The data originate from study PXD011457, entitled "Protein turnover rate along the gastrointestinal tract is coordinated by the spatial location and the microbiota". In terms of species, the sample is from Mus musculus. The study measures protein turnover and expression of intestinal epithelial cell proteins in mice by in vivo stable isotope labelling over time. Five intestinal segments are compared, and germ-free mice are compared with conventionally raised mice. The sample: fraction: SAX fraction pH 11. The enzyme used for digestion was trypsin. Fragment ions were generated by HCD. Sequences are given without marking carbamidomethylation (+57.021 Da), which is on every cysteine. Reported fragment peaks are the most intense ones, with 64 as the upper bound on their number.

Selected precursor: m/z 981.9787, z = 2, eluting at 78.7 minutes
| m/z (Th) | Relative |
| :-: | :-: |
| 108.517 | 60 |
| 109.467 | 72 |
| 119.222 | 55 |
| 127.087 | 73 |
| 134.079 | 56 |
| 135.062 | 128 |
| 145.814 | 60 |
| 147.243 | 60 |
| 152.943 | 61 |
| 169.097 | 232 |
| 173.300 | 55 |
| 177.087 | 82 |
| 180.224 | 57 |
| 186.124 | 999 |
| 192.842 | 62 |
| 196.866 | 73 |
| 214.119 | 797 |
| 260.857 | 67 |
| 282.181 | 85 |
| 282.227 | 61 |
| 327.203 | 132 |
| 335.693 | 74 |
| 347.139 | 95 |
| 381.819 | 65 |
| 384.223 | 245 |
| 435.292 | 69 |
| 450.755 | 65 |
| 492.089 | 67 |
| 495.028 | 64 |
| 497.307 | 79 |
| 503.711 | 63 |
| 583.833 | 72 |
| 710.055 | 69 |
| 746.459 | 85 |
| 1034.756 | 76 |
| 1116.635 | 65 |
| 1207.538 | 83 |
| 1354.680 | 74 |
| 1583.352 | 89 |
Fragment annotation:
| m/z | ion |
|---|---|
| 177.087 | y2+ |
| 186.124 | a2+ |
| 214.119 | b2+ |
| 327.203 | b3+ |
| 347.139 | y4-H2O+ |
| 384.223 | b4+ |
| 497.307 | b5+ |
| 1207.538 | y13+ |
Top hit: NVIGLQMGTNRGASQAGMTG 90%
Molecular formula: C78H135N27O28S2
Theoretical neutral mass: 1961.9411 Da
Precursor error: +0.9 ppm
Backbone bonds with an ion: 6 of 19
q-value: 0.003
Protein's organism: Mus musculus
Specificity: one end was not made by the enzyme
Stretches of unproven order: N1-V2, Q6-M7, G8-M18, T19-G20